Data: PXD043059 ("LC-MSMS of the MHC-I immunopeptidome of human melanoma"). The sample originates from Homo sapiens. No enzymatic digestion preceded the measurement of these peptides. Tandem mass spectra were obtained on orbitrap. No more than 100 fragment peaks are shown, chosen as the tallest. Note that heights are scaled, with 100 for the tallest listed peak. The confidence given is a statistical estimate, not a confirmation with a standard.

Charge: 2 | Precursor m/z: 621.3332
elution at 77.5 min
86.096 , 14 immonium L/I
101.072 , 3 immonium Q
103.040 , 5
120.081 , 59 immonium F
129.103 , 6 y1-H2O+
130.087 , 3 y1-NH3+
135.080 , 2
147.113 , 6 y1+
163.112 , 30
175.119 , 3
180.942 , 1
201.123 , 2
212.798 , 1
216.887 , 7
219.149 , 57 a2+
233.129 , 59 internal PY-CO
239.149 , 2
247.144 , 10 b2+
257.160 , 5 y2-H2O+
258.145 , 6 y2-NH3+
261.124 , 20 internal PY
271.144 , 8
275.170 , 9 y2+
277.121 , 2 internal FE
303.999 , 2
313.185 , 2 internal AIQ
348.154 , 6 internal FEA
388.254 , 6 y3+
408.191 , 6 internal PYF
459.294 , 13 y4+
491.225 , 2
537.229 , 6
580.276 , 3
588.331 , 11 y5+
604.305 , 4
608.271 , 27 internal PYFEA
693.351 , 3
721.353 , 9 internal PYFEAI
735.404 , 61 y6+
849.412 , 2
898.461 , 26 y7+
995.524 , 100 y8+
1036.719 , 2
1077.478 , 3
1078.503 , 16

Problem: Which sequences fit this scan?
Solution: FVPYFEAIQK
Confidence: very strong
Not ruled out: none

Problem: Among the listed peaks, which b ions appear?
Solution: b2.

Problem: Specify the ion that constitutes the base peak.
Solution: m/z 995.524 is labelled y8+, which refers to the last 8 residues (PYFEAIQK), charge 1+.

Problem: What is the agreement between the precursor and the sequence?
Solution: Calc. m/z 621.3319, error +2.1 ppm.